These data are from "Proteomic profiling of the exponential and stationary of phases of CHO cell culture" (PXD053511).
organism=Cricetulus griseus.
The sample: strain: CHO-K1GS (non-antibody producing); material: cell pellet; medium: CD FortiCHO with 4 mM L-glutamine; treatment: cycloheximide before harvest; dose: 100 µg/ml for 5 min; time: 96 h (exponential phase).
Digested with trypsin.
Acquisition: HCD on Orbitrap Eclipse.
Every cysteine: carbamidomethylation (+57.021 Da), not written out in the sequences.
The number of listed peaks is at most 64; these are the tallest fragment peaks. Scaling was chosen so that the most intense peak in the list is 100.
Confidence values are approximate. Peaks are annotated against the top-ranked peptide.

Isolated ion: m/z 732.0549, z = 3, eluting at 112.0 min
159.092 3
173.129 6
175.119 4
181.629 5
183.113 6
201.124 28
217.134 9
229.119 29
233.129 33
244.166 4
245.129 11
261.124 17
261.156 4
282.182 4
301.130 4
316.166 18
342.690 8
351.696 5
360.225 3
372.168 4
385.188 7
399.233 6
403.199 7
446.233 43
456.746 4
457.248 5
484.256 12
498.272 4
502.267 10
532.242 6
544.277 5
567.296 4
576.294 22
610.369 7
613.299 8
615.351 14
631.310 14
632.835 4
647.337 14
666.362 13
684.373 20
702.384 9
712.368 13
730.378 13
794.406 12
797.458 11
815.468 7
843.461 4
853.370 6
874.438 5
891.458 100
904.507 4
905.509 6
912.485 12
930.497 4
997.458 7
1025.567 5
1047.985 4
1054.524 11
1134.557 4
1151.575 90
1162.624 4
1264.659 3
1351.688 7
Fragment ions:
201.124 → a2
217.134 → internal PF-CO
229.119 → b2
233.129 → internal PY-CO
245.129 → internal PF
261.124 → internal PY
261.156 → y2
316.166 → internal PFA
360.225 → y3
403.199 → internal PFAS
446.233 → y8++
502.267 → internal PFASV
532.242 → internal PFASE
544.277 → b5
576.294 → y5
613.299 → b6-H2O
615.351 → internal PFASVI
631.310 → b6
632.835 → y11++
647.337 → y6
702.384 → a7
712.368 → b7-H2O
730.378 → b7
794.406 → y7
815.468 → a8
843.461 → b8
874.438 → y8-NH3
891.458 → y8
912.485 → b9-H2O
930.497 → b9
1025.567 → b10-H2O
1054.524 → y9
1134.557 → y10-NH3
1151.575 → y10
1264.659 → y11
1351.688 → y12
Potential peptides: {"VEPFASVISLPYPFASEVNK": 0.99}
Calculated monoisotopic mass: 2193.1358 Da
Precursor mass error: +3.2 ppm
Cleavages seen: 14 of 19
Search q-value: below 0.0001
Measured neutral mass: 2193.143 Da